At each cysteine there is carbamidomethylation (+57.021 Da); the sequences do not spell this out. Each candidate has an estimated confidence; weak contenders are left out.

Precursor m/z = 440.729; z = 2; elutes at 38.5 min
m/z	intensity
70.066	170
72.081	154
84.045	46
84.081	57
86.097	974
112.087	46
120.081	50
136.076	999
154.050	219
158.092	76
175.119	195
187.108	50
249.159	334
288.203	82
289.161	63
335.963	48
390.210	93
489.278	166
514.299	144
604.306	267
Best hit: LYDVTGGR, very high
Mods: none
Theoretical neutral mass: 879.4450 Da
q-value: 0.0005
Measured neutral mass: 879.443 Da
Identified fragments:
70.066	170	unknown
72.081	154	V immonium
84.045	46	unknown
84.081	57	unknown
86.097	974	L/I immonium
112.087	46	R-NH3 immonium
120.081	50	unknown
136.076	999	Y immonium
154.050	219	unknown
158.092	76	y1-NH3
175.119	195	y1
187.108	50	unknown
249.159	334	a2
288.203	82	unknown
289.161	63	y3
335.963	48	unknown
390.210	93	y4
489.278	166	y5
514.299	144	unknown
604.306	267	y6

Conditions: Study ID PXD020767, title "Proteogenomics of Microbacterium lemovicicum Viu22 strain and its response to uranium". The analysed material came from Microbacterium sp. LEw-1055. Experimental condition: strain: Viu22. The sample was digested using trypsin. Data were collected on Q Exactive HF.